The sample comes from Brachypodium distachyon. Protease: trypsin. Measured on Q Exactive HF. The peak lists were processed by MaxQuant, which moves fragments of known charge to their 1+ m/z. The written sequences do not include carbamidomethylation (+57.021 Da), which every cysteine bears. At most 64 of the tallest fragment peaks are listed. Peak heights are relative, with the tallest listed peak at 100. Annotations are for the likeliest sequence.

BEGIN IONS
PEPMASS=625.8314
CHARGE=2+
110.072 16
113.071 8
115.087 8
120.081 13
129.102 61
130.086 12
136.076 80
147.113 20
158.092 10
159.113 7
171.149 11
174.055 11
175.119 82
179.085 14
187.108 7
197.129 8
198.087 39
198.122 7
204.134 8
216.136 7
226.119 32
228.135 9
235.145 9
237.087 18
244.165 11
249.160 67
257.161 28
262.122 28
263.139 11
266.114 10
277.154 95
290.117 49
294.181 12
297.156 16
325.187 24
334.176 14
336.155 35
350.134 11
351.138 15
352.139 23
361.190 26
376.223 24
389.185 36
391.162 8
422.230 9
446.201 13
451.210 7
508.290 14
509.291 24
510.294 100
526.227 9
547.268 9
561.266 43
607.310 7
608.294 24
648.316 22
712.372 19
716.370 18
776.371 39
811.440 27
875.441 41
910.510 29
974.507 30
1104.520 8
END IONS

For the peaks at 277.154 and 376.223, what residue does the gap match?
The residue matching the gap of 99.069 is valine (V), residue mass 99.068.

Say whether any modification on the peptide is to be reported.
The answer is yes: oxidation on M10.

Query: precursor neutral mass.
By the relation M = (m/z − 1.00728) × 2, M is 1249.648 Da.

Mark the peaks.
136.076 (Imm-Y) | 249.160 (a2) | 277.154 (b2) | 376.223 (b3) | 391.162 (y3) | 547.268 (y4) | 648.316 (y5) | 712.372 (y6-CH4SO) | 776.371 (y6) | 811.440 (y7-CH4SO) | 875.441 (y7) | 910.510 (y8-CH4SO) | 974.507 (y8)

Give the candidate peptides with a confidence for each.
* IYVVQTRPQM[Oxidation] - near certain, 99%